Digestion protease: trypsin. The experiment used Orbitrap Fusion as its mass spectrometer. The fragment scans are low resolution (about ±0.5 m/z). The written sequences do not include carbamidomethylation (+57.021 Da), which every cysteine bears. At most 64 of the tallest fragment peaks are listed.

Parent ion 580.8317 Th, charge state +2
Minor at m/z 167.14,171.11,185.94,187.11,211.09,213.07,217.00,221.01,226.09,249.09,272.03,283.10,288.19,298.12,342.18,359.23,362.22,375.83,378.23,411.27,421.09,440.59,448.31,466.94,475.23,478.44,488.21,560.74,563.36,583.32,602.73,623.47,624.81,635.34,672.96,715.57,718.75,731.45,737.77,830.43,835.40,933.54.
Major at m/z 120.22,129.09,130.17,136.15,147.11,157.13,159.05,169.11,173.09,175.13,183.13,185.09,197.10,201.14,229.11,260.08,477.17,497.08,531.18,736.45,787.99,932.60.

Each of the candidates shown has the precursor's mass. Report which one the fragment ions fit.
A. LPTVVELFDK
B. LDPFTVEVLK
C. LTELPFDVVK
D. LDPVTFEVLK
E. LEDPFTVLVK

D fits best. Matching b and y ions: 4 for A, 9 for B, 1 for C, 11 for D and 3 for E.

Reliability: firm
Explained peaks: y6 736.45 | b2 229.11 | F immonium 120.22 | y1 147.11 | a2 201.14 | y1-H2O 129.09 | y8 932.60 | y2 260.08 | y8++ 466.94 | y7 835.40 | y4 488.21 | y5 635.34 | y3 359.23 | a3 298.12 | b2-H2O 211.09 | y8 M+1 933.54